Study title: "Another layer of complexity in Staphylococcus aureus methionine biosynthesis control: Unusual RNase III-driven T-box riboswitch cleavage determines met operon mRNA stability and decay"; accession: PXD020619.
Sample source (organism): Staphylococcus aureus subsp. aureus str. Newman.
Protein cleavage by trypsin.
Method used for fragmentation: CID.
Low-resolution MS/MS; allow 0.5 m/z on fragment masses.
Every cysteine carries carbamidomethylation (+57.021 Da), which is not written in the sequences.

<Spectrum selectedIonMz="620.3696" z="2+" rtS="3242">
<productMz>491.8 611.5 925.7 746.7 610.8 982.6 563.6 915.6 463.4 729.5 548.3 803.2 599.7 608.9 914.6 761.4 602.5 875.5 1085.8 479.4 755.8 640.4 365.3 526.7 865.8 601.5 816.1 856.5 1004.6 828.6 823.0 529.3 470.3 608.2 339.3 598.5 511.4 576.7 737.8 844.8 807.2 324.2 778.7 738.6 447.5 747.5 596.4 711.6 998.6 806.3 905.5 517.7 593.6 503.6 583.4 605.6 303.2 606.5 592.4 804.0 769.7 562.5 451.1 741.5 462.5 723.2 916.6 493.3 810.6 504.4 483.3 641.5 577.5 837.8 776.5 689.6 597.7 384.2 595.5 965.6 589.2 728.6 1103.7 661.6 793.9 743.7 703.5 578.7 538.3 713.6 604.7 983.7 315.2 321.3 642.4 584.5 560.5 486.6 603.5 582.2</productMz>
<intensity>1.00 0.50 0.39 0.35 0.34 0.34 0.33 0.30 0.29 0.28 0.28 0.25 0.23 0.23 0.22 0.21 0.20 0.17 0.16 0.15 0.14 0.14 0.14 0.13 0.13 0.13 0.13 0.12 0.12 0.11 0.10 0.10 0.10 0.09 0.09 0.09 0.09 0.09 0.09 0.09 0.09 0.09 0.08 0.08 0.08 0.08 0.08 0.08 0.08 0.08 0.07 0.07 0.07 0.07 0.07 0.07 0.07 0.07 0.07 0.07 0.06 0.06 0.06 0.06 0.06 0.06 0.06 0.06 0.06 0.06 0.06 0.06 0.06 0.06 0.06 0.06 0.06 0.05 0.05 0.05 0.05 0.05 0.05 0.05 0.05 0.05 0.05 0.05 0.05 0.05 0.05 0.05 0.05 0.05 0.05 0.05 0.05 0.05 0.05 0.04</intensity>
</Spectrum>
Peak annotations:
365.3 → y3
479.4 → y4
729.5 → y6
828.6 → y7
925.7 → y8
463.4 → y8(2+)
982.6 → y9
491.8 → y9(2+)
315.2 → b4
511.4 → b6
761.4 → b8
875.5 → b9
1085.8 → b11
598.5 → y5-H2O
965.6 → y9-NH3
493.3 → b6-H2O
384.2 → a5
596.4 → a7
611.5 → parent-H2O(2+)
983.7 → y9 isotope
Likeliest peptide: SGIGPVIHNPIK(+8), 0.99
PTMs: a heavy SILAC label on K12
Share of listed intensity explained: 35%
Bonds covered: 7 of 11
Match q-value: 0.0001
Source protein: Uroporphyrinogen decarboxylase (hemE, A6QI15)
Species: Staphylococcus aureus
Neutral mass: 1238.725 Da
Order taken from the database: S1-I3, I7-H8, P10-I11